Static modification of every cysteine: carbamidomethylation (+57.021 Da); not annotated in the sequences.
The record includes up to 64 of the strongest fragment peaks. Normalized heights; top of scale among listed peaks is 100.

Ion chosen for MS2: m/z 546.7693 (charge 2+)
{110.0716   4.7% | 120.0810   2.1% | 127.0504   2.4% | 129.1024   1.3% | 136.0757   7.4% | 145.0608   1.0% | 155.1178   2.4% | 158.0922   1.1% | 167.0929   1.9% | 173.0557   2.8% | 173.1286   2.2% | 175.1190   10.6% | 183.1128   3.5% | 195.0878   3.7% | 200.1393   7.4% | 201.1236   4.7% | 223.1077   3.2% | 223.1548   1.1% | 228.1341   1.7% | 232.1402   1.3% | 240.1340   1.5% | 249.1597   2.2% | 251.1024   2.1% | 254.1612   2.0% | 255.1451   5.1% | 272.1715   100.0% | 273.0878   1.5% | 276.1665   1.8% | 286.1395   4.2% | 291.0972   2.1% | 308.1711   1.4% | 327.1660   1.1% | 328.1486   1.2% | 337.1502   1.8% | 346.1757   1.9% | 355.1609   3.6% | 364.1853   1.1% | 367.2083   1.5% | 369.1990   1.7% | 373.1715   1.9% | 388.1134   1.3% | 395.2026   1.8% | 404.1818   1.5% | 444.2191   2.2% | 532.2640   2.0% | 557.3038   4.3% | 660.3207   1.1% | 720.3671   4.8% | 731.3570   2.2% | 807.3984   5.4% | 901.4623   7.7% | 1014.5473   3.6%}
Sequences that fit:
1. GDLSYIGDPR 0.99
Formula: C47H73N13O17
Theoretical neutral mass: 1091.5247 Da
Error: -0.6 ppm
Intensity explained: 72%
Precursor neutral mass: 1091.524 Da
Order not shown by the fragments: G1-D2, G7-D8
Identified fragments: 175.12 [y(1)], 272.17 [y(2)], 444.22 [y(4)], 557.30 [y(5)], 720.37 [y(6)], 807.40 [y(7)], 173.06 [b(2)], 286.14 [b(3)], 373.17 [b(4)], 158.09 [y(1)-NH3], 254.16 [y(2)-H2O], 255.15 [y(2)-NH3], 355.16 [b(4)-H2O], 145.06 [a(2)], 173.13 [int. LS-CO], 183.11 [int. LS-H2O], 201.12 [int. LS], 223.11 [int. SY-CO], 251.10 [int. SY], 346.18 [int. LSY-H2O], 364.19 [int. LSY], 136.08 [imm. Y]

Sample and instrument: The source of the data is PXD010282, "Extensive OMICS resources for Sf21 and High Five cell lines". The study's record names Spodoptera frugiperda and Trichoplusia ni. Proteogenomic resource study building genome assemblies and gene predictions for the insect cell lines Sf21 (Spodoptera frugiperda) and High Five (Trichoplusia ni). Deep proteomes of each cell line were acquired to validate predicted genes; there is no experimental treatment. Sample details: strain: Sf21; material: cells; extract: tryptic peptides, high pH reversed-phase prefractionated; method: MaxQuant Andromeda peak list, HCD FTMS. The proteins were cleaved with trypsin. Fragment m/z values are singly charged equivalents where a charge could be assigned, and as recorded otherwise.